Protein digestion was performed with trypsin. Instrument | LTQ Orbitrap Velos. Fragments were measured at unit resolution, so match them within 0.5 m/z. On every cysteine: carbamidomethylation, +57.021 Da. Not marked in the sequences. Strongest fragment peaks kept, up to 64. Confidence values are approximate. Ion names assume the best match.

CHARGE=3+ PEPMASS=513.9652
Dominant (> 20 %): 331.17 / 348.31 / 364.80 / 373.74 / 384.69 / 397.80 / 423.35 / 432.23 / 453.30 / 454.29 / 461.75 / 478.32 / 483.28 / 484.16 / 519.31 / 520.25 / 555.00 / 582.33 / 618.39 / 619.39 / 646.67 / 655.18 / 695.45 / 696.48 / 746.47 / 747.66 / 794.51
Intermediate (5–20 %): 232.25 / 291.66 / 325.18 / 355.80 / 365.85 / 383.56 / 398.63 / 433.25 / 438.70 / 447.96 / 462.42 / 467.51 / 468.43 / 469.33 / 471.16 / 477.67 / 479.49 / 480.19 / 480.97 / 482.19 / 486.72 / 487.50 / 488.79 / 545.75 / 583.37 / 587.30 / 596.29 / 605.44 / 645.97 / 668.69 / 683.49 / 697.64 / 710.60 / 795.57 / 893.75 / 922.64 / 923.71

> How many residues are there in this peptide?
The peptide is 14 residues long.

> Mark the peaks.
{"y2": 232.25, "y3": 331.17, "y4": 432.23, "y5": 519.31, "y6": 618.39, "y7": 746.47, "y7++": 373.74, "y8++": 423.35, "b5": 582.33, "b5++": 291.66, "b6": 695.45, "b6++": 348.31, "b7": 794.51, "b7++": 397.80, "b8": 922.64, "b8++": 461.75, "b10++": 555.00, "b11++": 605.44, "b12++": 655.18, "b13++": 683.49, "y4 isotope": 433.25, "y5 isotope": 520.25, "b5 isotope": 583.37, "y6 isotope": 619.39, "b6 isotope": 696.48, "y7 isotope": 747.66, "b7 isotope": 795.57, "b8 isotope": 923.71}

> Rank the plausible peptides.
KEPVQIVQVSTVGR (prob. 99%)

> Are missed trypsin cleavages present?
1, namely after K1.